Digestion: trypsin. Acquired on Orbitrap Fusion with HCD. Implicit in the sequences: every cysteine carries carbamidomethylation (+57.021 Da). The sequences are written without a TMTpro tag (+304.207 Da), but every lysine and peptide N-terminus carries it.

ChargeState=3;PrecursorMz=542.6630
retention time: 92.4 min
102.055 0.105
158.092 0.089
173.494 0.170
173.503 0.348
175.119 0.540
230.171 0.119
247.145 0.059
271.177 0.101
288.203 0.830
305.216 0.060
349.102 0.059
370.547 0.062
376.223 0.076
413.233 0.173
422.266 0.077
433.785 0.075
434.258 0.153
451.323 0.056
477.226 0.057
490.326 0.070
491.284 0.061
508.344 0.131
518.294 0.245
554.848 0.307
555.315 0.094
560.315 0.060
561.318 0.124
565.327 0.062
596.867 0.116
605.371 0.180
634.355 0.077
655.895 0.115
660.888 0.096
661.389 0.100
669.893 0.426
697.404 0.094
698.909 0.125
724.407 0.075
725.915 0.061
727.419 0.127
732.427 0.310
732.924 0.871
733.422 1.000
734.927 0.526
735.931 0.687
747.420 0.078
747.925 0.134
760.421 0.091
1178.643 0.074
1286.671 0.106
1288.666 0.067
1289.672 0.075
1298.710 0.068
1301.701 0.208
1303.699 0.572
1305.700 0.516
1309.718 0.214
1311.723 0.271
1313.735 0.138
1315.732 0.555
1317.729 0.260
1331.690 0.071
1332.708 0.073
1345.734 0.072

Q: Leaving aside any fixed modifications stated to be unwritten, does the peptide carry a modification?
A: No, nothing to report.

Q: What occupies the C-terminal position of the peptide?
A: Arginine, written R.

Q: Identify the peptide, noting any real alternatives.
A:
* EKIETELR (firm, 99%)

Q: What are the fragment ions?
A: immonium E at 102.055; y1-17 at 158.092; y1 at 175.119; y2-17 at 271.177; y2 at 288.203; tag ion at 305.216; b2^2+ at 433.785; b1 at 434.258; b3^2+ at 490.326; y4 at 518.294; b4^2+ at 554.848; y7^2+ at 596.867; b5^2+ at 605.371; b6-18^2+ at 660.888; b6-18^2+ isotope at 661.389; b6^2+ at 669.893; y6 at 760.421